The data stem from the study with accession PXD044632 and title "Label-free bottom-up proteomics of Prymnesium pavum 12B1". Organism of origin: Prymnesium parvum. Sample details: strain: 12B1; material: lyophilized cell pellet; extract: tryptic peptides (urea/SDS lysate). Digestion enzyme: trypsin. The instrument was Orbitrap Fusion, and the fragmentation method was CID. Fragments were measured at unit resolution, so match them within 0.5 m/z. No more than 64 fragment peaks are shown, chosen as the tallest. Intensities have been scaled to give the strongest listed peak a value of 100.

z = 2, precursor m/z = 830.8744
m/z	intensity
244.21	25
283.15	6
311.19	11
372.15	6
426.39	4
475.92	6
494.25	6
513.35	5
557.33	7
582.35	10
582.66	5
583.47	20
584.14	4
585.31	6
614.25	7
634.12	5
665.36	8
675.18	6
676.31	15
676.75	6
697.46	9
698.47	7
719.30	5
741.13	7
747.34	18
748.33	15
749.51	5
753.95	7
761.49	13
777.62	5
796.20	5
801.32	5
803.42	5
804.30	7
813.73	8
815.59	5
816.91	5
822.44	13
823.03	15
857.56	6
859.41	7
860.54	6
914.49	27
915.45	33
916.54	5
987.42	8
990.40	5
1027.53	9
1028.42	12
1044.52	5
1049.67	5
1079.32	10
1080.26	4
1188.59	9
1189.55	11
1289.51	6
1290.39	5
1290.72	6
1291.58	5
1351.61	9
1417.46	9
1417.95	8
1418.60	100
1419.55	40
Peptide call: YFYC(+57.02)LGC(+57.02)DPLQPK - 0.99
Formula: C76H109N17O21S2
Theoretical neutral mass: 1659.7425 Da
Matched intensity: 27%
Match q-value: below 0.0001
Protein: Folate receptor-like domain-containing protein (AB1Y20_020687, A0AB34JUC2)
Residues: 88-100
Protein's organism: Prymnesium parvum
Order not shown by the fragments: Y1-F2, Y3-C4, P9-L10, P12-K13
Fragment ions: 244.21 is y2, 283.15 is a2, 311.19 is b2, 372.15 is y3, 582.35 is y5, 634.12 is b4, 676.31 is y11^2+, 697.46 is y6, 719.30 is a5, 747.34 is b5, 804.30 is b6, 857.56 is y7, 914.49 is y8, 1027.53 is y9, 1079.32 is b8, 1080.26 is b8 iso1, 1289.51 is b10, 1290.39 is b10 iso1